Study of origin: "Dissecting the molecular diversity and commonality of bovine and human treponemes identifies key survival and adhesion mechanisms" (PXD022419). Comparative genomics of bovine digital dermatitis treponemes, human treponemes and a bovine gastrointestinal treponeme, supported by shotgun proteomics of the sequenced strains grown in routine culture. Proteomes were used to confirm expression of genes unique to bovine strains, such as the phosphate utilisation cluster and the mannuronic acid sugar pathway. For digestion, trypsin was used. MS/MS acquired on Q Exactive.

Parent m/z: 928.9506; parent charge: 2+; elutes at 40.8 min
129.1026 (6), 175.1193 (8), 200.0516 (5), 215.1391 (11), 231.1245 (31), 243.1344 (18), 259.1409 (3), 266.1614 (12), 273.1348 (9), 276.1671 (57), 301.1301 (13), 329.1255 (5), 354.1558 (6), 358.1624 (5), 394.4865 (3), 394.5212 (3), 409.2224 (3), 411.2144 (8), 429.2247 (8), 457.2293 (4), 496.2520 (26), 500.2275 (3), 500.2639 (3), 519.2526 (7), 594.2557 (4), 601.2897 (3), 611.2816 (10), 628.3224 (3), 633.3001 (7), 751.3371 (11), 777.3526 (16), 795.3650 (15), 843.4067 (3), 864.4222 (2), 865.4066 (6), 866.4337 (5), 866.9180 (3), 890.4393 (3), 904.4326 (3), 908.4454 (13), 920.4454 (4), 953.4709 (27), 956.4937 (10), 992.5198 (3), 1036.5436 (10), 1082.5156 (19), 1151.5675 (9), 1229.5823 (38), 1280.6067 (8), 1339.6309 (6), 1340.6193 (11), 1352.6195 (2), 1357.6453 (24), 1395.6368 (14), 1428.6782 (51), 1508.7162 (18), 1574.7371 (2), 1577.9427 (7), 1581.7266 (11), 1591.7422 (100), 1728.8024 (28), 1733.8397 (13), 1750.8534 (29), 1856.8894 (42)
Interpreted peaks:
- y1+ +R, 175.1193
- y2+ +T, 276.1671
- y5+ +GAD, 519.2526
- y8+ +SFL, 866.4337
- y9+ +S, 953.4709
- y10+ +E, 1082.5156
- y11+ +F, 1229.5823
- y12+ +Q, 1357.6453
- y13+ +A, 1428.6782
- y14+ +Y, 1591.7422
- y15+ +H, 1728.8024
- b2+ +KH, 266.1614
- b3+ +Y, 429.2247
- b4+ +A, 500.2639
- b5+ +Q, 628.3224
- b7+ +FE, 904.4326
- b14+, 1581.7266
- y2-NH3+, 259.1409
- y12-H2O+, 1339.6309
- y12-NH3+, 1340.6193
- b3-H2O+, 411.2144
- p-NH3++, 920.4454
- p+, 1856.8894
- int HY-CO, 273.1348
- int HY, 301.1301
- int HYAQ, 500.2275
Best hit: KHYAQFESSFLGADTR
Confidence: confident, 99%
Molecular formula: C83H121N23O26; Monoisotopic mass: 1855.8853 Da; Explained intensity: 59%; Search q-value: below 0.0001; Observed mass: 1855.887 Da; Order not fixed by the main ion series: S9-L11, G12-D14